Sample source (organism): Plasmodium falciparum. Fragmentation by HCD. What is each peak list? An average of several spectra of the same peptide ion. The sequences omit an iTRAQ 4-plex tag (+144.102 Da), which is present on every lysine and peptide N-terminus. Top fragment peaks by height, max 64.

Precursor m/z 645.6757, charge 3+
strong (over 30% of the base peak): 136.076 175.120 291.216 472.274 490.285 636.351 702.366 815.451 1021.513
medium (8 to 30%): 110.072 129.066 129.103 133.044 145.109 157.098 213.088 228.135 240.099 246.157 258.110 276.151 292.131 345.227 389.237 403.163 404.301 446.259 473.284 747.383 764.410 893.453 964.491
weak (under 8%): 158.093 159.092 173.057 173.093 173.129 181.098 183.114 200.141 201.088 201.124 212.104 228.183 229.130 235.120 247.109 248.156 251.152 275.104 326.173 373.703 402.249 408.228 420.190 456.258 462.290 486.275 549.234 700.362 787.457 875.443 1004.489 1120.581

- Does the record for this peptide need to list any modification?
  No, none.

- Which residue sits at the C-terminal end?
  Arginine, i.e. R.

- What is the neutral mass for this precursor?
  From (m/z − 1.00728) × 3 we get 1934.005 Da.

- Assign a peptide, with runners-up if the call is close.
  MLTPDIVGAEQYQVAR
Estimated confidence: near certain

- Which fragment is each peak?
  175.120 [y1], 246.157 [y2], 345.227 [y3], 473.284 [y4], 636.351 [y5], 764.410 [y6], 893.453 [y7], 964.491 [y8], 1021.513 [y9], 1120.581 [y10], 276.151 [b1], 389.237 [b2], 490.285 [b3], 702.366 [b5], 815.451 [b6], 158.093 [y1-NH3], 229.130 [y2-NH3], 456.258 [y4-NH3], 747.383 [y6-NH3], 875.443 [y7-H2O], 1004.489 [y9-NH3], 472.274 [b3-H2O], 248.156 [a1], 462.290 [a3], 787.457 [a6], 129.066 [GA internal], 129.103 [VG-CO internal], 157.098 [VG internal], 173.093 [AE-CO internal], 200.141 [QV-CO internal], 201.088 [AE internal], 213.088 [PD internal], 228.135 [QV internal], 240.099 [EQ-H2O internal], 258.110 [EQ internal], 292.131 [QY internal], 326.173 [PDI internal], 420.190 [QYQ internal], 549.234 [EQYQ internal], 136.076 [imm Y], 145.109 [intact tag]

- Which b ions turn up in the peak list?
  b1, b2, b3, b5 and b6.

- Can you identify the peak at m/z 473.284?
  m/z 473.284 corresponds to y4, i.e. the last 4 residues (QVAR), charge 1+.